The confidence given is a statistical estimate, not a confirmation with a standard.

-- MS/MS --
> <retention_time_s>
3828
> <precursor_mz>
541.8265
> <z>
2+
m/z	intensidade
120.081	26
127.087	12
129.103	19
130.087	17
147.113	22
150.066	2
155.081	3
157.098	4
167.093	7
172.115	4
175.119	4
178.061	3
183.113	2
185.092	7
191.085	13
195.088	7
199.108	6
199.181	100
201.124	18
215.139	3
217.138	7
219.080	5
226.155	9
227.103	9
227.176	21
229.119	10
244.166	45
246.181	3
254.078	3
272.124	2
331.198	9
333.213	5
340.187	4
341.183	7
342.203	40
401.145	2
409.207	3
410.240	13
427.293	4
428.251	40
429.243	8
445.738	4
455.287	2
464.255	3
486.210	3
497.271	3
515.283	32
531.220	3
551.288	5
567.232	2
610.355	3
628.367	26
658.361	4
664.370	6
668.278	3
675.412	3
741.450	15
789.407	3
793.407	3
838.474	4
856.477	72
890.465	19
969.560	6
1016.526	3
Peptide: LIDIISPSPK (confidence 0.99)
Modified residues: none; Bonds covered: 9 of 9; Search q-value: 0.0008
Fragment ions:
- 129.10: y1-H2O+
- 130.09: y1-NH3+
- 147.11: y1+
- 157.10: int SP-CO
- 183.11: int IS-H2O
- 185.09: int SP
- 199.18: a2+
- 201.12: int IS
- 226.16: y2-H2O+
- 227.18: b2+
- 229.12: int ID
- 244.17: y2+
- 272.12: int SPS
- 331.20: y3+
- 342.20: b3+
- 410.24: y4-H2O+
- 427.29: a4+
- 428.25: y4+
- 455.29: b4+
- 497.27: y5-H2O+
- 515.28: y5+
- 610.36: y6-H2O+
- 628.37: y6+
- 741.45: y7+
- 838.47: y8-H2O+
- 856.48: y8+
- 969.56: y9+

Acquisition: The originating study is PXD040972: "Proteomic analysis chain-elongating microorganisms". Sample details: organism: Clostridium kluyveri-dominated enrichment culture; material: cell pellet; medium: mineral medium. The digesting enzyme was trypsin. Mass spectrometer: Q Exactive. Fragmentation method: HCD.